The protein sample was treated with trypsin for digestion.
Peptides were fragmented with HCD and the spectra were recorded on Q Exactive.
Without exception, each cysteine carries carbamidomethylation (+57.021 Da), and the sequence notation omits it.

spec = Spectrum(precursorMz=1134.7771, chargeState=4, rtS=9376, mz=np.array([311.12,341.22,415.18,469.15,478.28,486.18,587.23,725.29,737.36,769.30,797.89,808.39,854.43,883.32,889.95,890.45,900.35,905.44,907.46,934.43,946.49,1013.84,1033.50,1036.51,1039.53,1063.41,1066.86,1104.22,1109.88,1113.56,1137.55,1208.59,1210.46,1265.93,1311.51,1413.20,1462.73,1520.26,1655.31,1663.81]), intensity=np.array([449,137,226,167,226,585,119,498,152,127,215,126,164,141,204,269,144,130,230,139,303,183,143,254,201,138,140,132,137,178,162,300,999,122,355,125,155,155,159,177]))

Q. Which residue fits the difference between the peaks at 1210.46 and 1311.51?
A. The gap is 101.05, which matches threonine (T), residue mass 101.05.

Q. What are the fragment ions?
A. 311.12 = y2; 341.22 = b3; 415.18 = int PWM; 478.28 = b4; 486.18 = int PCNN; 725.29 = y5; 737.36 = b7; 769.30 = int PCNNPW; 797.89 = b15++; 808.39 = b8; 854.43 = b16++; 889.95 = b17++; 890.45 = b17++ isotope; 907.46 = b9; 946.49 = b18++; 1013.84 = b27+++; 1036.51 = b10; 1039.53 = b19++; 1137.55 = b11; 1208.59 = b12; 1210.46 = y9; 1311.51 = y10; 1413.20 = b25++; 1462.73 = b26++; 1520.26 = b27++; 1655.31 = b29-NH3++; 1663.81 = b29++

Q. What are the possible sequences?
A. NIIHGSDAVETAKEEIALWFKDDELVDWTPCNNPWMYE [firm, 99%]

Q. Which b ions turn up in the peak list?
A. b3, b4, b7, b8, b9, b10, b11, b12, b15, b16, b17, b18, b19, b25, b26, b27 and b29.

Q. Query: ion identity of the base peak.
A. The peak at m/z 1210.46 is the ion y9, which here means the last 9 residues (PCNNPWMYE), charge 1+.

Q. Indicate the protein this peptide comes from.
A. Nucleoside diphosphate kinase (NEMVEDRAFT_v1g169568, A7SE68), residues 115 to 152.

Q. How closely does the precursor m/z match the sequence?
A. Calculated m/z 1134.7754 implies an error of +1.5 ppm.